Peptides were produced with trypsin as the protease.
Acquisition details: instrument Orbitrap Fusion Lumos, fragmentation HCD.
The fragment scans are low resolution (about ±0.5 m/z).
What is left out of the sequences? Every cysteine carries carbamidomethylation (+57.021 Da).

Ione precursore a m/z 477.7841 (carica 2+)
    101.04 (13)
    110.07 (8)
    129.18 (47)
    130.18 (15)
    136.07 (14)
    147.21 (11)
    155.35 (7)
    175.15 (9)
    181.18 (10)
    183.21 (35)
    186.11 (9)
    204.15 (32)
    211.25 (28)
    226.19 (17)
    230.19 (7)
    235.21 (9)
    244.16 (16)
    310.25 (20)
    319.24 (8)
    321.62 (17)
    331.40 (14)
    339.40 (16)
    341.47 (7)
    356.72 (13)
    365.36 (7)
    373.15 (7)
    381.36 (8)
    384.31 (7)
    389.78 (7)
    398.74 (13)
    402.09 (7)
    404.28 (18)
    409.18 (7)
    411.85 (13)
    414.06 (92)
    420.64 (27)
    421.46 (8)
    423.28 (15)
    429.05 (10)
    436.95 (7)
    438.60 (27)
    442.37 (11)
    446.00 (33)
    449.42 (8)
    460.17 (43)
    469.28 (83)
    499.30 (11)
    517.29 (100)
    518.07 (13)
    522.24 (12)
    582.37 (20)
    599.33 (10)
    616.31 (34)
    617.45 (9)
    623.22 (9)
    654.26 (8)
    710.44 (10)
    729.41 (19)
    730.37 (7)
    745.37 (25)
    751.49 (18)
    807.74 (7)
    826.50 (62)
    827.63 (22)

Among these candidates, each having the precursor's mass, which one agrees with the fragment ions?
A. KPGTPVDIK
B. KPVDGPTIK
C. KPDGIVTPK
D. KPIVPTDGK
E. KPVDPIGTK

KPIVPTDGK, labeled D. Matched b and y ions stand at 8 for A, 7 for B, 9 for C, 15 for D and 7 for E.

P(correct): 0.99
Ion assignments: 101.04 = a1; 129.18 = y1-H2O; 147.21 = y1; 186.11 = y2-H2O; 204.15 = y2; 226.19 = b2; 319.24 = y3; 339.40 = b3; 365.36 = y7++; 402.09 = y4-H2O; 414.06 = y8++; 469.28 = prec-H2O++; 499.30 = y5-H2O; 517.29 = y5; 599.33 = y6-NH3; 616.31 = y6; 617.45 = y6 13C; 729.41 = y7; 730.37 = y7 13C; 751.49 = b7; 826.50 = y8; 827.63 = y8 13C